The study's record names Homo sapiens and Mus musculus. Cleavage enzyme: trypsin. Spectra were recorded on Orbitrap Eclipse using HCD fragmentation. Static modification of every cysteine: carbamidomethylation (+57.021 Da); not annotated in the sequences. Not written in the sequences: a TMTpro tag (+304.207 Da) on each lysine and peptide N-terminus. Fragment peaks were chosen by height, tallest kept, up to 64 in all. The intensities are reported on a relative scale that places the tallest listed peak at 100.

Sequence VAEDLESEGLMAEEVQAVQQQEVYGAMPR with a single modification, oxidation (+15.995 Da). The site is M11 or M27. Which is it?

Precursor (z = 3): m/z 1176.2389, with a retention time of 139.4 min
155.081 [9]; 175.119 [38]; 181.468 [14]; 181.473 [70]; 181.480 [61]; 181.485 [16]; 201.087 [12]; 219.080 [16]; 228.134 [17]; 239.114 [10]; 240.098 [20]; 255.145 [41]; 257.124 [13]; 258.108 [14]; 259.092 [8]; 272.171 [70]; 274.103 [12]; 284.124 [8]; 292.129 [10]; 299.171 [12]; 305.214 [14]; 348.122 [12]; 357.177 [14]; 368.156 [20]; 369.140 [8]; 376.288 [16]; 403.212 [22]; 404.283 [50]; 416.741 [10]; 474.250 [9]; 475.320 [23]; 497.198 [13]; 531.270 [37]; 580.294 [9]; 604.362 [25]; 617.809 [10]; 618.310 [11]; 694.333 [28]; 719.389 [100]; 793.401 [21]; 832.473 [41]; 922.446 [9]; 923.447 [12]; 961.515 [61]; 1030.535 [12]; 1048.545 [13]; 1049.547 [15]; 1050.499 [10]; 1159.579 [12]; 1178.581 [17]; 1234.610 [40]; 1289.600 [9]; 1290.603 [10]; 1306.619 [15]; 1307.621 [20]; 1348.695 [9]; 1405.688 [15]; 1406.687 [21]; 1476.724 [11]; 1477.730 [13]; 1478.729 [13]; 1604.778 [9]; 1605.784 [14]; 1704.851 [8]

y3 at 403.212, y5 at 531.270 and y6 at 694.333 can be explained by M11 but not by M27. The modification is located at M11, i.e. VAEDLESEGLM[Oxidation]AEEVQAVQQQEVYGAMPR.

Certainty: firm, 99%
Fragment assignments: b4 (719.389), y2 (272.171), b6 (961.515), b1 (404.283), b5 (832.473), y2-17 (255.145), b9 (1234.610), y1 (175.119), y5 (531.270), y6 (694.333), b3 (604.362), b2 (475.320), y3 (403.212), y7 (793.401), y12 M+1 (1406.687), y11 M+1 (1307.621), internal-QE-18 (240.098), internal-VQ (228.134), internal-M[Oxidation]A (219.080), a1 (376.288), y11 (1306.619), b7 M+1 (1049.547), y12 (1405.688), internal-EVQ (357.177), cleaved tag (305.214), y14 M+1 (1605.784), internal-QE (258.108), internal-QQ (257.124), b7 (1048.545), y13 M+2 (1478.729), y13 M+1 (1477.730), internal-M[Oxidation]AE (348.122), internal-VQA (299.171), internal-AE (201.087), internal-SEG (274.103), b7-18 (1030.535), b8-18 (1159.579), y13 (1476.724), internal-YGA (292.129), y11-17 M+1 (1290.603), y9 (1050.499), y4 (474.250), y11-17 (1289.600), y14 (1604.778), y8 (922.446), internal-EE (259.092)